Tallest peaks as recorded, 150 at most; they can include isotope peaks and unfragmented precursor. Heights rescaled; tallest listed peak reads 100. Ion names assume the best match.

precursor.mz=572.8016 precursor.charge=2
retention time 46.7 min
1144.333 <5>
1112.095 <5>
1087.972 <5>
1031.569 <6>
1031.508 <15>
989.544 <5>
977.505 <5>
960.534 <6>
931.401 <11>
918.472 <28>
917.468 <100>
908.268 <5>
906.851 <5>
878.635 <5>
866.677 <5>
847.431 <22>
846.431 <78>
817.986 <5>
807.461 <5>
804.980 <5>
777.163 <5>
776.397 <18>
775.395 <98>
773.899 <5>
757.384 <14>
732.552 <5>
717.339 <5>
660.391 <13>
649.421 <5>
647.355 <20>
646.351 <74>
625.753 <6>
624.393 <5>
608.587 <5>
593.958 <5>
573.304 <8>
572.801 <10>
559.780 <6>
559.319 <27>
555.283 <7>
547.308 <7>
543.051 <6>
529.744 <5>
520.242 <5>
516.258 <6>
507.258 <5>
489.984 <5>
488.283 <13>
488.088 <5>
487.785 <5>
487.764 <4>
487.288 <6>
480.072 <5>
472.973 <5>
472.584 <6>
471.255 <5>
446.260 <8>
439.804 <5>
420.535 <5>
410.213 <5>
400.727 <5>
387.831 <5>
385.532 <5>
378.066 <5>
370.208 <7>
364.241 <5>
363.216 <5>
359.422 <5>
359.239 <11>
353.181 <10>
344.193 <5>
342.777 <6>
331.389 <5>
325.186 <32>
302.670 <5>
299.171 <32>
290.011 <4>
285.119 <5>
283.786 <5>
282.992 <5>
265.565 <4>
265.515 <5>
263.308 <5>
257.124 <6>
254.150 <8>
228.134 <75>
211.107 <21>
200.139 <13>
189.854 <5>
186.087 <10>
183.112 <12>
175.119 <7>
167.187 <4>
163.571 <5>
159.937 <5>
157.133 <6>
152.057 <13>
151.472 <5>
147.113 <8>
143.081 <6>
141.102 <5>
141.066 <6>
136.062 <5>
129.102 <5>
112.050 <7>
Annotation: 175.119 (y1) | 359.239 (y3) | 488.283 (y4) | 559.319 (y5) | 646.351 (y6) | 775.395 (y7) | 846.431 (y8) | 917.468 (y9) | 1031.508 (y10) | 516.258 (y10^2+) | 228.134 (b2) | 299.171 (b3) | 370.208 (b4) | 471.255 (y4-NH3) | 757.384 (y7-H2O) | 507.258 (y10-H2O^2+) | 211.107 (b2-NH3) | 353.181 (b4-NH3) | 200.139 (a2) | 572.801 (prec^2+) | 143.081 (internal AA) | 186.087 (internal NA) | 257.124 (internal NAA) | 573.304 (prec^2+ isotope) | 647.355 (y6 isotope) | 776.397 (y7 isotope) | 847.431 (y8 isotope) | 918.472 (y9 isotope)
Suggested sequence: LNAAESAELAR
Probability correct: 0.99
Modified residues: none | Precursor error: +0.2 ppm | Share of listed intensity explained: 61% | Bonds covered: 9 of 10 | Observed mass: 1143.589 Da

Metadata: The sample was sourced from Chlamydomonas reinhardtii. Protease: trypsin. Data were collected on Orbitrap Fusion.